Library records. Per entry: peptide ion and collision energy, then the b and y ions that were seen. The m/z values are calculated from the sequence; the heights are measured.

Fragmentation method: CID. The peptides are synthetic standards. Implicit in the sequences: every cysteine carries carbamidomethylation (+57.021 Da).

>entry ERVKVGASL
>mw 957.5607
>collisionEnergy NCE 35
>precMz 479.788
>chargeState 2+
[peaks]
219.134   18 "y2"
286.151   8 "b2"
287.682   1 "y6++"
290.171   1 "y3"
306.695   2 "b5++"
335.206   2 "b6++"
370.724   9 "b7++"
385.219   6 "b3"
414.240   27 "b8++"
415.266   100 "y8++"
446.261   4 "y5"
513.314   16 "b4"
574.356   4 "y6"
612.383   16 "b5"
669.404   7 "b6"
673.424   8 "y7"
740.441   21 "b7"
827.473   2 "b8"
$$$$

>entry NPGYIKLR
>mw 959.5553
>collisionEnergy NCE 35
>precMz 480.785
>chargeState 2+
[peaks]
175.119   1 "y1"
212.103   7 "b2"
269.124   4 "b3"
288.203   2 "y2"
346.726   2 "y5++"
375.237   32 "y6++"
416.298   13 "y3"
423.763   100 "y7++"
432.188   5 "b4"
529.382   18 "y4"
545.272   2 "b5"
692.445   16 "y5"
749.467   13 "y6"
846.520   4 "y7"
$$$$

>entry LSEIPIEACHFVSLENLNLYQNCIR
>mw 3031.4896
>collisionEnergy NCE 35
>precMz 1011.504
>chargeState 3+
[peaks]
330.166   6 "b3"
443.250   7 "b4"
448.234   5 "y3"
540.303   1 "b5"
562.277   20 "y4"
653.387   2 "b6"
654.330   3 "y10++"
690.335   29 "y5"
698.850   3 "b12++"
742.366   2 "b13++"
775.393   1 "y12++"
782.429   3 "b7"
798.908   3 "b14++"
818.909   2 "y13++"
853.467   60 "b8"
863.429   7 "b15++"
868.443   2 "y14++"
920.451   14 "b16++"
966.483   21 "y7"
976.993   36 "b17++"
1034.014   10 "b18++"
1080.526   40 "y8"
1090.556   34 "b19++"
1126.041   4 "y18++"
1150.556   1 "b10"
1172.088   14 "b20++"
1190.562   3 "y19++"
1193.609   6 "y9"
1236.117   17 "b21++"
1247.104   3 "y20++"
1293.139   2 "b22++"
1295.631   100 "y21++"
1297.625   5 "b11"
1307.652   10 "y10"
1352.173   5 "y22++"
1373.154   3 "b23++"
1396.693   11 "b12"
1416.694   4 "y23++"
1429.696   13 "b24++"
1436.695   5 "y11"
1483.725   2 "b13"
1596.809   1 "b14"
1636.811   4 "y13"
1725.852   3 "b15"
$$$$

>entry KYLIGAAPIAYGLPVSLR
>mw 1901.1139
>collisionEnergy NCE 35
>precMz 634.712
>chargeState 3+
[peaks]
286.182   14 "y5++"
288.203   3 "y2"
342.724   3 "y6++"
359.218   3 "b7++"
375.235   5 "y3"
405.250   3 "b3"
407.745   2 "b8++"
452.766   5 "y8++"
464.287   3 "b9++"
474.303   5 "y4"
488.285   5 "y9++"
499.805   22 "b10++"
518.334   5 "b4"
544.827   56 "y10++"
571.356   100 "y5"
575.355   5 "b5"
581.337   27 "b11++"
593.353   10 "y11++"
609.848   41 "b12++"
628.872   2 "y12++"
646.392   8 "b6"
664.390   3 "y13++"
666.390   75 "b13++"
684.440   12 "y6"
692.901   3 "y14++"
714.916   7 "b14++"
717.429   8 "b7"
741.462   29 "y7"
749.443   3 "y15++"
764.450   3 "b15++"
807.966   5 "b16++"
814.482   3 "b8"
864.508   5 "b17++"
887.517   7 "y17++"
904.525   8 "y8"
927.566   5 "b9"
975.562   3 "y9"
998.603   7 "b10"
1218.688   5 "b12"
1331.772   3 "b13"
$$$$

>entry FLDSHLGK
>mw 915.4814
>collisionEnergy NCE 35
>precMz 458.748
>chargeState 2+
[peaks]
147.113   1 "y1"
204.134   5 "y2"
261.160   20 "b2"
317.218   6 "y3"
328.672   2 "y6++"
376.187   7 "b3"
385.214   8 "y7++"
541.309   12 "y5"
600.278   3 "b5"
656.336   100 "y6"
713.362   7 "b6"
769.420   9 "y7"
770.383   6 "b7"
$$$$

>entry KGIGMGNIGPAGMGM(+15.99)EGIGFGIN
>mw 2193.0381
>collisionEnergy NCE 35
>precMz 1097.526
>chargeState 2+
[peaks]
356.229   2 "b4"
450.235   6 "y4"
487.270   6 "b5"
498.768   1 "b11++"
507.256   15 "y5"
527.279   4 "b12++"
544.291   6 "b6"
592.799   1 "b13++"
620.340   4 "y6"
621.310   3 "b14++"
658.334   11 "b7"
677.362   8 "y7"
694.828   2 "b15++"
759.349   4 "b16++"
771.418   69 "b8"
787.860   4 "b17++"
806.404   9 "y8"
828.440   34 "b9"
844.402   13 "b18++"
872.913   12 "b19++"
925.492   6 "b10"
946.447   30 "b20++"
953.440   8 "y9"
974.958   33 "b21++"
996.530   46 "b11"
1010.461   21 "y10"
1031.500   100 "b22++"
1053.551   21 "b12"
1141.502   6 "y11"
1184.591   43 "b13"
1198.523   24 "y12"
1241.613   10 "b14"
1269.560   2 "y13"
1366.613   26 "y14"
1388.648   20 "b15"
1423.634   57 "y15"
1517.691   22 "b16"
1536.719   10 "y16"
1574.712   9 "b17"
1650.761   3 "y17"
1687.796   69 "b18"
1707.783   5 "y18"
1744.818   11 "b19"
1838.823   2 "y19"
1891.886   3 "b20"
1895.845   5 "y20"
$$$$

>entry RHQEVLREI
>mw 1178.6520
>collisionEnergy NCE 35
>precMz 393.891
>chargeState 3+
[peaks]
132.102   2 "y1"
147.587   15 "b2++"
211.617   31 "b3++"
261.145   1 "y2"
265.668   6 "y4++"
276.138   96 "b4++"
294.167   70 "b2"
315.203   6 "y5++"
325.672   51 "b5++"
379.724   1 "y6++"
382.214   22 "b6++"
417.246   32 "y3"
422.226   13 "b3"
443.753   11 "y7++"
460.265   5 "b7++"
512.283   2 "y8++"
524.786   8 "b8++"
530.330   100 "y4"
551.268   26 "b4"
629.398   51 "y5"
650.337   4 "b5"
758.441   14 "y6"
886.499   2 "y7"
$$$$

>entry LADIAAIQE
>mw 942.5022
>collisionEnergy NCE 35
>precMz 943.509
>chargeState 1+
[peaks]
300.155   1 "b3"
389.203   1 "y3"
413.239   2 "b4"
460.240   3 "y4"
484.277   12 "b5"
531.277   4 "y5"
555.314   49 "b6"
668.398   100 "b7"
759.388   3 "y7"
796.456   46 "b8"
830.425   8 "y8"
$$$$

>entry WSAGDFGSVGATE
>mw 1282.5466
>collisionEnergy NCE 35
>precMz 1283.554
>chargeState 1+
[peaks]
402.177   1 "b4"
476.235   1 "y5"
517.204   17 "b5"
563.267   8 "y6"
620.289   18 "y7"
664.273   12 "b6"
721.294   23 "b7"
767.357   42 "y8"
808.326   21 "b8"
882.384   3 "y9"
907.394   100 "b9"
939.405   17 "y10"
964.416   23 "b10"
1010.443   53 "y11"
1035.453   62 "b11"
1097.475   6 "y12"
1136.501   70 "b12"
$$$$

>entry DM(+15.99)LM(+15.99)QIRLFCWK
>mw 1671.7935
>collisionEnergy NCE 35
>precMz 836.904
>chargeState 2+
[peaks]
493.223   11 "y3"
649.331   11 "y9++"
705.873   56 "y10++"
764.332   22 "b6"
779.391   100 "y11++"
909.476   22 "y6"
1180.585   22 "b9"
1340.616   11 "b10"
$$$$

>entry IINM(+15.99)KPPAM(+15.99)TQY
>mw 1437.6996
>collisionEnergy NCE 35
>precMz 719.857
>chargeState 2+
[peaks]
227.175   3 "b2"
310.140   4 "y2"
341.218   7 "b3"
411.187   10 "y3"
476.234   1 "y8++"
488.254   21 "b4"
514.767   2 "b9++"
549.752   1 "y9++"
558.223   9 "y4"
565.291   6 "b10++"
606.773   95 "y10++"
616.349   56 "b5"
629.260   47 "y5"
663.315   12 "y11++"
726.313   2 "y6"
810.454   1 "b7"
823.365   100 "y7"
881.491   15 "b8"
951.460   21 "y8"
1028.527   27 "b9"
1098.496   7 "y9"
1129.574   14 "b10"
1212.539   19 "y10"
$$$$

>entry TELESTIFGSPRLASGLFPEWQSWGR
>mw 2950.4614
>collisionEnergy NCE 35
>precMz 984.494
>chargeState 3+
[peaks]
344.182   2 "b3"
418.220   1 "y3"
473.224   5 "b4"
505.252   5 "y4"
523.246   7 "y8++"
560.256   3 "b5"
596.780   9 "y9++"
633.310   5 "y5"
661.304   4 "b6"
716.378   1 "b13++"
725.349   2 "y12++"
751.896   3 "b14++"
774.388   6 "b7"
817.410   2 "y14++"
819.390   8 "y6"
823.923   2 "b16++"
880.465   19 "b17++"
895.460   4 "y15++"
921.456   7 "b8"
943.987   42 "y16++"
948.432   5 "y7"
953.999   56 "b18++"
1016.013   63 "y18++"
1045.485   88 "y8"
1065.510   5 "b10"
1067.047   3 "b20++"
1089.548   100 "y19++"
1146.090   26 "y20++"
1160.086   4 "b21++"
1162.563   1 "b11"
1192.553   24 "y9"
1196.614   14 "y21++"
1224.116   7 "b22++"
1240.130   25 "y22++"
1267.632   3 "b23++"
1304.651   15 "y23++"
1305.637   9 "y10"
1360.671   11 "b24++"
1362.659   4 "y11"
1389.182   3 "b25++"
1449.691   4 "y12"
1502.785   1 "b14"
1759.922   4 "b17"
1906.991   4 "b18"
$$$$

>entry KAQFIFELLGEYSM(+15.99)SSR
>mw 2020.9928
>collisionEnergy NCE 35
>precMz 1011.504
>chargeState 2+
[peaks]
475.266   2 "b4"
496.218   5 "y4"
583.250   9 "y5"
588.350   14 "b5"
717.832   5 "y12++"
735.419   11 "b6"
746.314   25 "y6"
763.898   2 "b13++"
837.416   2 "b14++"
847.908   5 "y14++"
864.461   20 "b7"
875.356   39 "y7"
880.932   7 "b15++"
911.938   2 "y15++"
932.378   100 "y8"
947.456   7 "y16++"
977.545   32 "b8"
1045.462   36 "y9"
1090.630   61 "b9"
1147.651   14 "b10"
1158.546   25 "y10"
1276.694   18 "b11"
1287.589   18 "y11"
1434.657   41 "y12"
1439.757   9 "b12"
1526.789   2 "b13"
1547.741   14 "y13"
1694.809   9 "y14"
1893.905   5 "y16"
$$$$

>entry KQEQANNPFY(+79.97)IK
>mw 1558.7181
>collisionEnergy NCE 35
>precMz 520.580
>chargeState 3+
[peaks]
257.161   3 "b2"
260.197   4 "y2"
293.153   2 "b5++"
350.175   7 "b6++"
374.177   100 "y5++"
386.203   3 "b3"
407.196   49 "b7++"
431.199   14 "y6++"
455.723   6 "b8++"
488.220   11 "y7++"
503.227   29 "y3"
514.262   8 "b4"
529.257   1 "b9++"
585.299   8 "b5"
587.768   3 "y9++"
650.295   17 "y4"
652.290   4 "y10++"
699.342   15 "b6"
707.314   4 "b11++"
716.319   3 "y11++"
747.348   70 "y5"
813.385   26 "b7"
861.391   6 "y6"
$$$$